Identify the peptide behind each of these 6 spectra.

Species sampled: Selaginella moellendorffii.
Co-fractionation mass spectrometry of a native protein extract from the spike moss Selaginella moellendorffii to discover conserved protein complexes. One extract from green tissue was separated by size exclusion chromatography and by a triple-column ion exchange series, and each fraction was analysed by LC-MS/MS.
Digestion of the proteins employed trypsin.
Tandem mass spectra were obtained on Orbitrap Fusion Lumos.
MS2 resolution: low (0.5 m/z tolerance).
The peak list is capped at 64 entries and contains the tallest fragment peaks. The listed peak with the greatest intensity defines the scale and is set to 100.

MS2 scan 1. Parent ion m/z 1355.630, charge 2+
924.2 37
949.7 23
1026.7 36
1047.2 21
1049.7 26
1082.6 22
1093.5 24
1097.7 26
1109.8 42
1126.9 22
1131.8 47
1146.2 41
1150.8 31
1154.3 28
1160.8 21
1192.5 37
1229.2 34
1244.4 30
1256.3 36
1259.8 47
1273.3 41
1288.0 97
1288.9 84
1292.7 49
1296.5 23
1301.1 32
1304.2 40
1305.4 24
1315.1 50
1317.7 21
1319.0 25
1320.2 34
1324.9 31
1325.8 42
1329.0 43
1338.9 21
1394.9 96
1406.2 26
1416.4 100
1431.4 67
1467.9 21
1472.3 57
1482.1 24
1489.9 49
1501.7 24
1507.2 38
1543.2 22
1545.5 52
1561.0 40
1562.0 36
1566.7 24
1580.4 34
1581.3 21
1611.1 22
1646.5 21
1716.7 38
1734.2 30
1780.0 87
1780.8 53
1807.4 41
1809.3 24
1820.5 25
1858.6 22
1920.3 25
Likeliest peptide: DVEDNFAIVFAAMGVNM(ox)ETAQFFK
Certainty: fairly high
Other contenders: none close
Theoretical neutral mass: 2709.2455 Da | Bond coverage: 7 of 23 | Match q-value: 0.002 | Neutral mass: 2709.245 Da
Labelled peaks:
ion	m/z
y11	1288.0
y11 isotope	1288.9
y13	1489.9
b12	1292.7
y9	1131.8
y14	1561.0
y14 isotope	1562.0
b10	1150.8
y17	1920.3
y20++	1126.9

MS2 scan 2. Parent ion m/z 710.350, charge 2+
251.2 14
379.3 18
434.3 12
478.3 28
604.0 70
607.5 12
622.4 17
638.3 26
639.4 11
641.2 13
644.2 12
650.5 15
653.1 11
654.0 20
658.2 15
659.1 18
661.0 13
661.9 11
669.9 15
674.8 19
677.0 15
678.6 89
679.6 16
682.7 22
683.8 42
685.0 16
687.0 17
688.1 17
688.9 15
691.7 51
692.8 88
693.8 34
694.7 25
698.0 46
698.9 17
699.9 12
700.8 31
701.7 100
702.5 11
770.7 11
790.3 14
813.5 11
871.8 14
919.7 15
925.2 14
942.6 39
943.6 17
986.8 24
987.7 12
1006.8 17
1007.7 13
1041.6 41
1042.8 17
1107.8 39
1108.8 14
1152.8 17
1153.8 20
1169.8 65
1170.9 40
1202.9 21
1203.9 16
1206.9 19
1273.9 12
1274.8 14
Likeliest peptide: LHQVEYAM(ox)EGVK
Certainty: high
Other contenders: none close
Theoretical neutral mass: 1418.6864 Da | Bond coverage: 6 of 11 | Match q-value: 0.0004 | From protein: Proteasome subunit alpha type (SELMODRAFT_158876, D8SW69) | Species: Selaginella moellendorffii | Neutral mass: 1418.685 Da
Labelled peaks:
ion	m/z
parent-H2O++	701.7
y10	1169.8
y9	1041.6
y10 isotope	1170.9
y8	942.6
b4	478.3
y11++	654.0
b3	379.3
y8 isotope	943.6
y9 isotope	1042.8
y6	650.5
b2	251.2
b5	607.5
y7	813.5

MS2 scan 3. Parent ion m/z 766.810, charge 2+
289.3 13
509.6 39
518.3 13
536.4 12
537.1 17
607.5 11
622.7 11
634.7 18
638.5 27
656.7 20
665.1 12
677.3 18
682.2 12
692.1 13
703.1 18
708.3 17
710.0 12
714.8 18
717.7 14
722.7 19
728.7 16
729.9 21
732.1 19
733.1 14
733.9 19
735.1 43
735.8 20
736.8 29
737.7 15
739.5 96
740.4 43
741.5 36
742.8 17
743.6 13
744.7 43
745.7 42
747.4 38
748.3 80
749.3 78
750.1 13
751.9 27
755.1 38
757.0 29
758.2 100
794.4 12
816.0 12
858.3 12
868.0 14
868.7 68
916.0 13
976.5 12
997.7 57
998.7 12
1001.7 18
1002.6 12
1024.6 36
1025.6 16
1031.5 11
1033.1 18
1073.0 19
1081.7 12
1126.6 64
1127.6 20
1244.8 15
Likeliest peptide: YGGEEEETEGYGGR
Certainty: high
Other contenders: none close
Theoretical neutral mass: 1531.6063 Da | Bond coverage: 8 of 13 | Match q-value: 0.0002 | From protein: Uncharacterized protein (SELMODRAFT_446260, D8SPX1) | Species: Selaginella moellendorffii | Neutral mass: 1531.605 Da
Labelled peaks:
ion	m/z
parent-H2O++	758.2
y7	739.5
y8	868.7
y10	1126.6
y9	997.7
y7 isotope	740.4
y5	509.6
b9	1024.6
y6	638.5
y10 isotope	1127.6
b9 isotope	1025.6
b11	1244.8
y3	289.3
y9 isotope	998.7
b7	794.4
b10	1081.7
b5	536.4

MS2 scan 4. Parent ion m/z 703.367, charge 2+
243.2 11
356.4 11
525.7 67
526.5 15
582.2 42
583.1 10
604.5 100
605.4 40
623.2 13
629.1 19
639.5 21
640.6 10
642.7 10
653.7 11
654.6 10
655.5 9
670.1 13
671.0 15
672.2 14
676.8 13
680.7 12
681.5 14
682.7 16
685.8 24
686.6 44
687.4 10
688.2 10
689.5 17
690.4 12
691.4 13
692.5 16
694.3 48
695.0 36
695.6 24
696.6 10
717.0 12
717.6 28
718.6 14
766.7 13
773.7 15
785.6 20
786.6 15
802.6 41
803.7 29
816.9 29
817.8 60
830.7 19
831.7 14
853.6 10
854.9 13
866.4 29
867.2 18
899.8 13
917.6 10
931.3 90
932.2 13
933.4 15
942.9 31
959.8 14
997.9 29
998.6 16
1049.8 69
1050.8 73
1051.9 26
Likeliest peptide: GQNFELLPFGAGR
Certainty: fairly high
Other contenders: none close
Theoretical neutral mass: 1404.7150 Da | Bond coverage: 5 of 12 | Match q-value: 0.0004 | Neutral mass: 1404.719 Da
Labelled peaks:
ion	m/z
y6	604.5
parent-H2O++	694.3
b7	802.6
y6 isotope	605.4
y7	717.6
b7-NH3	785.6
y8	830.7
b6	689.5
y9	959.8
y7 isotope	718.6
b8	899.8

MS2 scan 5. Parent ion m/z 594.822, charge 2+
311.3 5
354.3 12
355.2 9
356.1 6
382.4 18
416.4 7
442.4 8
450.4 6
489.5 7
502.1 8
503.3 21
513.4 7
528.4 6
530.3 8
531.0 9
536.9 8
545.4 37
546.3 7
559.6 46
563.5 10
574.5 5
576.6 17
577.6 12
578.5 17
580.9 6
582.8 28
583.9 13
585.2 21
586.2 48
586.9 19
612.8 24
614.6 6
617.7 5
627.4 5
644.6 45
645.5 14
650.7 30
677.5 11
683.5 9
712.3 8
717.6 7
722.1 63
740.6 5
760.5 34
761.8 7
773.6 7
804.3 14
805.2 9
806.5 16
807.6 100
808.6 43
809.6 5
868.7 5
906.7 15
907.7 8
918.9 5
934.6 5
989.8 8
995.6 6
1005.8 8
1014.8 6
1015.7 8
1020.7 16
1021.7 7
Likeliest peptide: APNVYVELQR
Certainty: high
Other contenders: none close
Theoretical neutral mass: 1187.6299 Da | Bond coverage: 7 of 9 | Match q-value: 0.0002 | Neutral mass: 1187.629 Da
Labelled peaks:
ion	m/z
y6	807.6
parent-H2O++	586.2
y9++	559.6
y5	644.6
y6 isotope	808.6
b5 or y4	545.4
b4	382.4
y8	1020.7
y7	906.7
y5 isotope	645.5
y7 isotope	907.7
y3	416.4
y8 isotope	1021.7
b7	773.6
b9	1014.8
b8-H2O	868.7

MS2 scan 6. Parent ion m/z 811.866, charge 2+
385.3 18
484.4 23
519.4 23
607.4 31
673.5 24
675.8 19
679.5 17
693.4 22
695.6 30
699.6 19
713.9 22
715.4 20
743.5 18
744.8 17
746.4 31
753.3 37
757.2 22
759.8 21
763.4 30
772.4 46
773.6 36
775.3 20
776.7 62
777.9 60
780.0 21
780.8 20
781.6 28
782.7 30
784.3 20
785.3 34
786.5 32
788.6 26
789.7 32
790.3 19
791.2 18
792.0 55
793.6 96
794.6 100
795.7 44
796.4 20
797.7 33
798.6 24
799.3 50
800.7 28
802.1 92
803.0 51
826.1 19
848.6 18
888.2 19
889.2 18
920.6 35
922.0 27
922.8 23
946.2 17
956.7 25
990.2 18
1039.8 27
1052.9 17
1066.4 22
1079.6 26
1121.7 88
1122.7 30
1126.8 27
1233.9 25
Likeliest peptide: DSLSVSNGSEQGASER
Certainty: fairly high
Other contenders: none close
Theoretical neutral mass: 1621.7180 Da | Bond coverage: 4 of 15 | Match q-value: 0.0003 | Neutral mass: 1621.717 Da
Labelled peaks:
ion	m/z
y11	1121.7
y7	776.7
y9	920.6
y11 isotope	1122.7
b5-H2O	484.4
y5	519.4
b4-H2O	385.3
b8-NH3	743.5